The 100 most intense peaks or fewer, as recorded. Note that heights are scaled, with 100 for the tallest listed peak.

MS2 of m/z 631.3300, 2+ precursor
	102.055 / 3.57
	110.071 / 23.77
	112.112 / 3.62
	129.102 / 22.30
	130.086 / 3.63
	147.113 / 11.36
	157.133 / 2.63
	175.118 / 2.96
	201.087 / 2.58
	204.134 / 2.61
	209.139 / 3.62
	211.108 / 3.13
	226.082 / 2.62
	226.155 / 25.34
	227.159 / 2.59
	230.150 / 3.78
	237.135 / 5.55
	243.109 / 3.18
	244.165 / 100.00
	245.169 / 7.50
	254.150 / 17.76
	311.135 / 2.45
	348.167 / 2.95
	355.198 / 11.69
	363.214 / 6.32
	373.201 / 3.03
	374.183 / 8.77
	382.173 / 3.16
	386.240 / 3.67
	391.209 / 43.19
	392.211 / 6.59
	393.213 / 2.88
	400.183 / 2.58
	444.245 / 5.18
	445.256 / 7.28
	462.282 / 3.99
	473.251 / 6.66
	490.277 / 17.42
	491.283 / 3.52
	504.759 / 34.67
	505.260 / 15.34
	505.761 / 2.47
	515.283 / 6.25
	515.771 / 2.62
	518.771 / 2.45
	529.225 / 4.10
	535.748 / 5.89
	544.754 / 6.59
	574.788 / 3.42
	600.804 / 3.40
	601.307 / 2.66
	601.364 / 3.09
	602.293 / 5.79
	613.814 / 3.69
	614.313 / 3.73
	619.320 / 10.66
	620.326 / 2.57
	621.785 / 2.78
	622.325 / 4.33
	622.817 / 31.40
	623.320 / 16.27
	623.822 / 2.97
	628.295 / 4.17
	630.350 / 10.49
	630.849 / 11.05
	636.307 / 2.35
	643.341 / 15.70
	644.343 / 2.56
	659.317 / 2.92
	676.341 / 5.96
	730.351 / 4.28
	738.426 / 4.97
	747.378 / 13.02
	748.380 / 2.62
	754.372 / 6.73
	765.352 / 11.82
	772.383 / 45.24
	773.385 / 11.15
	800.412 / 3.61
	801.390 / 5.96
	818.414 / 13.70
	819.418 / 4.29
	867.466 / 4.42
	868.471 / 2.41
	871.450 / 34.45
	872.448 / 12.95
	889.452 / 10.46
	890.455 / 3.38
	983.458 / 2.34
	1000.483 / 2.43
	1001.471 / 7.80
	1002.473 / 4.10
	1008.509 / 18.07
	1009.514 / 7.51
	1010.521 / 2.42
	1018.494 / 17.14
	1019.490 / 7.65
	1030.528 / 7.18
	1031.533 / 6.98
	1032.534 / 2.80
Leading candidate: [+26.0157]-LNHVEGAAAEPK (confidence 0.60)
Annotated peaks:
102.055 E immonium
110.071 H immonium
112.112 a1
129.102 y1-H2O
130.086 y1-NH3
147.113 y1
201.087 AE internal
209.139 HV-CO internal
226.155 a2
227.159 a2 M+1
237.135 HV internal
244.165 y2
245.169 y2 M+1
254.150 b2
355.198 y3-H2O
363.214 a3
374.183 b3-NH3
391.209 b3
392.211 b3 M+1
393.213 b3 M+2
444.245 y4
462.282 a4
473.251 b4-NH3
490.277 b4
491.283 b4 M+1
504.759 y10++
505.260 y10++ M+1
505.761 y10++ M+2
515.283 y5
602.293 b5-NH3
619.320 b5
620.326 b5 M+1
622.325 precursor-H2O++
622.817 precursor-NH3++
623.320 precursor-NH3++ M+1
623.822 precursor-NH3++ M+2
643.341 y7
644.343 y7 M+1
659.317 b6-NH3
676.341 b6
730.351 b7-NH3
747.378 b7
748.380 b7 M+1
754.372 y8-H2O
772.383 y8
773.385 y8 M+1
800.412 b8-H2O
801.390 b8-NH3
818.414 b8
819.418 b8 M+1
871.450 y9
872.448 y9 M+1
889.452 b9
890.455 b9 M+1
1000.483 b10-H2O
1001.471 b10-NH3
1002.473 b10-NH3 M+1
1008.509 y10
1009.514 y10 M+1
1010.521 y10 M+2
1018.494 b10
1019.490 b10 M+1

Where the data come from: Species: Prevotella intermedia ATCC 25611 = DSM 20706. The sample: strain: ATCC 25611. The protease used was trypsin. Instrument for these spectra: Orbitrap Fusion Lumos.